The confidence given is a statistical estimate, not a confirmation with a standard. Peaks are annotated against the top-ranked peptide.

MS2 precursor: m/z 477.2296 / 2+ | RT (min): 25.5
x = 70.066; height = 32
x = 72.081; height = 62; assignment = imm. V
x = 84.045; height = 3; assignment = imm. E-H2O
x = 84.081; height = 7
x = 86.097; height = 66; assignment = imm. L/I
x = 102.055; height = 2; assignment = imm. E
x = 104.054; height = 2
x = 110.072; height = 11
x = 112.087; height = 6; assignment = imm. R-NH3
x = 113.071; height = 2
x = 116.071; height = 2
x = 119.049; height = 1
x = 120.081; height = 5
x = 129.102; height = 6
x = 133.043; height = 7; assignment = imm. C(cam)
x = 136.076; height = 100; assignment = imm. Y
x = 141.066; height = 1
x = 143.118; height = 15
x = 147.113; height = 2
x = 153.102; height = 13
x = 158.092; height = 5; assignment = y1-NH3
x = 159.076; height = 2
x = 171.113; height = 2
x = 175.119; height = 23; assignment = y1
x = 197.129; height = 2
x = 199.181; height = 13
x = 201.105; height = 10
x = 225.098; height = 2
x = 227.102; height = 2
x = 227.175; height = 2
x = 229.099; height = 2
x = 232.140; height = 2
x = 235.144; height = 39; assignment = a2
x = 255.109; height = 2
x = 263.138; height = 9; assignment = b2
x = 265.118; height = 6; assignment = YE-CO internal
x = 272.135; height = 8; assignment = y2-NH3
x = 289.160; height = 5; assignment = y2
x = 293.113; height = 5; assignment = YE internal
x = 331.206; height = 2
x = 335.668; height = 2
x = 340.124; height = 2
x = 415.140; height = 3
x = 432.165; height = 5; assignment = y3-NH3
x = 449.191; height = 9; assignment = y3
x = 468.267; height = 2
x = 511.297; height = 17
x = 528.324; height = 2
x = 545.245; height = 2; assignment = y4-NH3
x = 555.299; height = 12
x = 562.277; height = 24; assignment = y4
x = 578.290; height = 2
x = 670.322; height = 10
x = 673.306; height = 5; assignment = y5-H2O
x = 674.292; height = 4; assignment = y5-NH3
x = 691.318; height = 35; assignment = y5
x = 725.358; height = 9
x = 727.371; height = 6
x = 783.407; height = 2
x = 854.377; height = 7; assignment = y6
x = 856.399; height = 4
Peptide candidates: {"VYELC[Carbamidomethyl]NR": "99%"}
PTMs: carbamidomethylation on C5; Chemical formula: C40H64N12O13S; Precursor error: +1.0 ppm; Neutral mass: 952.445 Da; Order not shown by the fragments: none

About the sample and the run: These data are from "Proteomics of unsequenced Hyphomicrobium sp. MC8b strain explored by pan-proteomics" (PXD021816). The sample is from Hyphomicrobium sp. MC8b. Differential label-free shotgun proteomics of the unsequenced dichloromethane-degrading bacterium Hyphomicrobium sp. MC8b grown with dichloromethane or methanol as sole carbon source (five biological replicates each in the study), searched against a pan-proteome database of 13 Hyphomicrobium genomes. The aim was to identify proteins needed for dichloromethane degradation, notably the DcmA dehalogenase. Sample details: strain: MC8b; material: cells; medium: mineral minimal medium; time: exponential phase; genome: PRJEB40967. Peptides were produced with trypsin as the protease. Instrument for these spectra: Q Exactive HF.